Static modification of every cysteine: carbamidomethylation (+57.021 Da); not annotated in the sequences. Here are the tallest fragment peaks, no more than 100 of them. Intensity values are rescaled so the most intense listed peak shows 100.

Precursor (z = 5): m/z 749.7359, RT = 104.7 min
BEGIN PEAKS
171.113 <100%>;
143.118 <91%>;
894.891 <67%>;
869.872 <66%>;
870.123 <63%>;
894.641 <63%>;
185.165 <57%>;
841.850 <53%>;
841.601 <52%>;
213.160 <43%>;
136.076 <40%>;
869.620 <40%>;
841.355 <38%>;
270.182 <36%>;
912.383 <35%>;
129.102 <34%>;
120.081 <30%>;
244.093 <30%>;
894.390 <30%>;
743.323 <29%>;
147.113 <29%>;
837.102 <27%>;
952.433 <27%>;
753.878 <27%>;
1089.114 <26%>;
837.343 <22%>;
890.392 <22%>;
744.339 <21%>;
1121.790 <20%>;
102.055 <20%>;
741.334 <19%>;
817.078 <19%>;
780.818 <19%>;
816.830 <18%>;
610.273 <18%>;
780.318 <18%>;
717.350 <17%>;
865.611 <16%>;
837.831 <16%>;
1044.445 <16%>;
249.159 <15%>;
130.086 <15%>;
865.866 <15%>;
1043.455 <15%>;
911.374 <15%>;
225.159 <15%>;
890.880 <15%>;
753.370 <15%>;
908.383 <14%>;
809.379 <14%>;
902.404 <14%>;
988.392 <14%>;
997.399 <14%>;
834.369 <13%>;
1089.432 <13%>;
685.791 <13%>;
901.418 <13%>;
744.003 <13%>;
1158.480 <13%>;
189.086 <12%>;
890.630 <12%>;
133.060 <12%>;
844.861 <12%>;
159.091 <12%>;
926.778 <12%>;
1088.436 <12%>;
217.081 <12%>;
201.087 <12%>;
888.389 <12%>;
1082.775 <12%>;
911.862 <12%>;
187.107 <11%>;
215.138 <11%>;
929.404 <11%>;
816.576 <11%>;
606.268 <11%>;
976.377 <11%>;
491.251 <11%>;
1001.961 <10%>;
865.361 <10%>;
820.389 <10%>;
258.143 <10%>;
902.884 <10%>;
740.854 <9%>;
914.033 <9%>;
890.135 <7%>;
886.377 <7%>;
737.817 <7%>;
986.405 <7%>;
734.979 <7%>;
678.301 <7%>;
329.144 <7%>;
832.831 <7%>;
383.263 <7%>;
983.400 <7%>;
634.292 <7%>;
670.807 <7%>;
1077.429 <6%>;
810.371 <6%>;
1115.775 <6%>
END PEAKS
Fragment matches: 171.113 (b2); 143.118 (a2); 270.182 (b3); 912.383 (y7-NH3); 129.102 (y1-H2O); 120.081 (imm F); 743.323 (y6); 147.113 (y1); 102.055 (imm E); 780.818 (y13^2 13C); 780.318 (y13^2); 837.831 (y14^2); 1044.445 (y8); 130.086 (y1-NH3); 911.374 (y15^2); 988.392 (y17-NH3^2); 685.791 (y11-NH3^2); 1158.480 (y9); 159.091 (imm W); 1088.436 (y29^3); 929.404 (y7); 606.268 (y5); 491.251 (y4); 258.143 (y2-H2O); 383.263 (b4)
Top hit: VAVIVSNDHAGKLCGACGNFDGDQTNDWHDSQEK (prob. 90%)
PTMs: only the fixed ones
Molecular formula: C155H234N48O57S2
Calculated monoisotopic mass: 3743.6329 Da
Mass error: +2.7 ppm
Share of listed intensity explained: 30%
Cleavages seen: 14 of 33
From protein: IgGFc-binding protein (FCGBP, Q9Y6R7)
Residues: 5356-5389
Species: Homo sapiens
Observed mass: 3743.643 Da

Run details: The sample was obtained from Homo sapiens. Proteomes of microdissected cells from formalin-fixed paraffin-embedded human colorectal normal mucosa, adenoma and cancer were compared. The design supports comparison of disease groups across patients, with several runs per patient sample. Conditions of this sample: material: colorectal tissue, microdissected cells (FFPE); clinical group: adenoma. The digestion used trypsin. Tandem mass spectra were obtained by HCD.